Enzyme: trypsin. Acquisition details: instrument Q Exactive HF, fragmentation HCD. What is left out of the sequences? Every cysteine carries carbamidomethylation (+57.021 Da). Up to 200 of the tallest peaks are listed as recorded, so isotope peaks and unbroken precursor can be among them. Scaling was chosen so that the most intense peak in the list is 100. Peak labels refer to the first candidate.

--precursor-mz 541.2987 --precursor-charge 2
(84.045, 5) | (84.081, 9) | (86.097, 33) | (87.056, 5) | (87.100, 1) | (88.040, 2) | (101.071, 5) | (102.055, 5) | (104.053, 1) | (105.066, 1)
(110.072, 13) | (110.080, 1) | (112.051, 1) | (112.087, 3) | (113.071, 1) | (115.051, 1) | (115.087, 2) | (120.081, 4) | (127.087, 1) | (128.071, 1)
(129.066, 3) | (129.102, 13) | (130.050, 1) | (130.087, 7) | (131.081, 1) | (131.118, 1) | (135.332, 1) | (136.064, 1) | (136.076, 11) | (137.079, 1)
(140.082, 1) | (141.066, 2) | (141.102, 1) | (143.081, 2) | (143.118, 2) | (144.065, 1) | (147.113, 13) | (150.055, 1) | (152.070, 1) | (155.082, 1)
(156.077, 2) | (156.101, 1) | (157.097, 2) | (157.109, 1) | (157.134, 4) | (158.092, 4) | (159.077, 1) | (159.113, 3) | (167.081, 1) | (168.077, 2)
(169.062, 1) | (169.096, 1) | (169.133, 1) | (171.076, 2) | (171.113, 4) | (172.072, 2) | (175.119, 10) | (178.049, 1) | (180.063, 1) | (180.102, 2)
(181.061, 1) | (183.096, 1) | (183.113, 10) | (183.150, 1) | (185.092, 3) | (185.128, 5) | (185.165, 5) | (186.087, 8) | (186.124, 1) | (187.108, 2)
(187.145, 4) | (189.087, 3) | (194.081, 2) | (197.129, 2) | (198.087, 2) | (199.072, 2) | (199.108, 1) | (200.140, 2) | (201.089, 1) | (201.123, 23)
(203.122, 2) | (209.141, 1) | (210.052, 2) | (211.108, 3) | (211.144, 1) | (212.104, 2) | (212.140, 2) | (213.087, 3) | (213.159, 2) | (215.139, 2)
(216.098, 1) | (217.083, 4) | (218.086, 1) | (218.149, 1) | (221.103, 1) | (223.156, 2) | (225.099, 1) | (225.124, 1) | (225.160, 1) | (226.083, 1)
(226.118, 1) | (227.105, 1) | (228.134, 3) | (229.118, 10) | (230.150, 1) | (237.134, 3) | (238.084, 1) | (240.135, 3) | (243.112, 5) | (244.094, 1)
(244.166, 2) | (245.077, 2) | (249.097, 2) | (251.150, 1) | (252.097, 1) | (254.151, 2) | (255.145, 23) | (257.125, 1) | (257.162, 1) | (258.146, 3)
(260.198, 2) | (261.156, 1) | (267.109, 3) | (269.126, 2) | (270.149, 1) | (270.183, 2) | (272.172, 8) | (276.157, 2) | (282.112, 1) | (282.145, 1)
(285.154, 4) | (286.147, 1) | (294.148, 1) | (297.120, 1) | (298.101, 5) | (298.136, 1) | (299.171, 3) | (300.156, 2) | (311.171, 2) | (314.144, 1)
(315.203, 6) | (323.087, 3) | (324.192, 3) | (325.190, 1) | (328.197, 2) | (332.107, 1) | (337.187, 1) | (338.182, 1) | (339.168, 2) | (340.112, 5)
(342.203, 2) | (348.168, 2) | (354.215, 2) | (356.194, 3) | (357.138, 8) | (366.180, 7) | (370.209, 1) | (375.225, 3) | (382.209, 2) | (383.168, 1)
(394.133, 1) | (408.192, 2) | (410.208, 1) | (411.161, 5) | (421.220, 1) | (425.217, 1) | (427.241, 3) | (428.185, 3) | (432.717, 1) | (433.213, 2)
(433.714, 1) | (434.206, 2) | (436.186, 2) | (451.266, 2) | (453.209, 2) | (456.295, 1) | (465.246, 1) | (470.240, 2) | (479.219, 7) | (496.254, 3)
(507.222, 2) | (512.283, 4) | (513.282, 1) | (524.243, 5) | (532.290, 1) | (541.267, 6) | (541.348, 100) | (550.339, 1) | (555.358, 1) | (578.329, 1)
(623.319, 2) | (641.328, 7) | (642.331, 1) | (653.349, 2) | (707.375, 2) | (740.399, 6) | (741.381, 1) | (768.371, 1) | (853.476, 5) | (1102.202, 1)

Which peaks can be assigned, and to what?
| m/z | ion |
|---|---|
| 84.045 | imm. E-H2O |
| 84.081 | imm. K-NH3 |
| 86.097 | imm. L/I |
| 87.100 | imm. L/I+i |
| 102.055 | a1 |
| 110.072 | imm. H |
| 129.102 | y1-H2O |
| 130.087 | y1-NH3 |
| 147.113 | y1 |
| 201.123 | a2 |
| 211.108 | b2-H2O |
| 229.118 | b2 |
| 258.146 | y2-H2O |
| 276.157 | y2 |
| 324.192 | b3-H2O |
| 342.203 | b3 |
| 348.168 | VEH-H2O internal |
| 366.180 | VEH internal |
| 375.225 | y3 |
| 427.241 | y7^2 |
| 465.246 | VEHV internal |
| 512.283 | y4 |
| 513.282 | y4+i |
| 532.290 | parent-H2O^2 |
| 623.319 | y5-H2O |
| 641.328 | y5 |
| 642.331 | y5+i |
| 707.375 | b6 |
| 740.399 | y6 |
| 853.476 | y7 |

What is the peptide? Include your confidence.
1. EVLVEHVEK, 99%

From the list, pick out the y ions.
y1, y2, y3, y4, y5, y6 and y7.

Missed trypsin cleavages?
Missed sites: 0.

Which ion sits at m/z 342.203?
Ion: b3. m/z: 342.203. Corresponds to the first 3 residues (EVL), charge 1+.